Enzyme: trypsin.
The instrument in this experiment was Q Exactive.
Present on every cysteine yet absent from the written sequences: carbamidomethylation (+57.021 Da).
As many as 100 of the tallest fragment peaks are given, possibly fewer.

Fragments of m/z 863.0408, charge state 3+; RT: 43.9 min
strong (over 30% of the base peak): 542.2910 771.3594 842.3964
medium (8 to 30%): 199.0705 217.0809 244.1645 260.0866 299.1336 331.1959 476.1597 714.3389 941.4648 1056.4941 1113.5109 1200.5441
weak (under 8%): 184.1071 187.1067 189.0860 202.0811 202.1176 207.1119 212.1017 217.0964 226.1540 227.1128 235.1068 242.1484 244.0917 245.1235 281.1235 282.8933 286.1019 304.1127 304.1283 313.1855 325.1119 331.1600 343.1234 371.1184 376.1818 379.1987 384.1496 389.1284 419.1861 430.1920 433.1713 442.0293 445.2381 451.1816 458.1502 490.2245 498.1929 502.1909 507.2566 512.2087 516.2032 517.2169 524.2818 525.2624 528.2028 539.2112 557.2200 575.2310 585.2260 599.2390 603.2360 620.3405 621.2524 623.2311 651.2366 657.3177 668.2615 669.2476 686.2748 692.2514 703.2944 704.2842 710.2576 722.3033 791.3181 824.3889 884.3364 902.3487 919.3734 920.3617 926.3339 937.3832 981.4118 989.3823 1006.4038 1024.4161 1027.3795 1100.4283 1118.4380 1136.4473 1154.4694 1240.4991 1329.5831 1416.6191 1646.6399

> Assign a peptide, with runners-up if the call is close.
SSSR(+0.98)NSTSESFSESGDVAGGDPNSPK
Posterior probability: 90%
Also possible: -

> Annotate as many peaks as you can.
244.1645 is y2; 331.1959 is y3; 445.2381 is y4; 542.2910 is y5; 657.3177 is y6; 714.3389 is y7; 771.3594 is y8; 842.3964 is y9; 941.4648 is y10; 1056.4941 is y11; 1113.5109 is y12; 1200.5441 is y13; 1329.5831 is y14; 1416.6191 is y15; 419.1861 is b4; 937.3832 is b9; 1024.4161 is b10; 1646.6399 is b16; 226.1540 is y2-H2O; 313.1855 is y3-H2O; 524.2818 is y5-H2O; 525.2624 is y5-NH3; 824.3889 is y9-H2O; 244.0917 is b3-H2O; 516.2032 is b5-NH3; 603.2360 is b6-NH3; 703.2944 is b7-H2O; 704.2842 is b7-NH3; 791.3181 is b8-NH3; 919.3734 is b9-H2O; 920.3617 is b9-NH3; 1006.4038 is b10-H2O; 1240.4991 is b12-H2O; 621.2524 is b12-NH3^2; 184.1071 is internal-PN-CO; 189.0860 is internal-ST; 199.0705 is internal-SE-H2O; 202.0811 is internal-NS; 207.1119 is internal-SF-CO; 212.1017 is internal-PN; 217.0809 is internal-SE; 217.0964 is internal-SF-H2O; 227.1128 is internal-SR(+0.98)-H2O; 235.1068 is internal-SF; 245.1235 is internal-SR(+0.98); 260.0866 is internal-SGD; 281.1235 is internal-PNS-H2O; 286.1019 is internal-SES-H2O; 299.1336 is internal-PNS; 304.1127 is internal-SES; 384.1496 is internal-GDPN; 389.1284 is internal-ESGD; 451.1816 is internal-SESF

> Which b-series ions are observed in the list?
b4, b9, b10 and b16.

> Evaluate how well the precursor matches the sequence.
Calculation gives m/z 863.0391, hence an error of +2.0 ppm.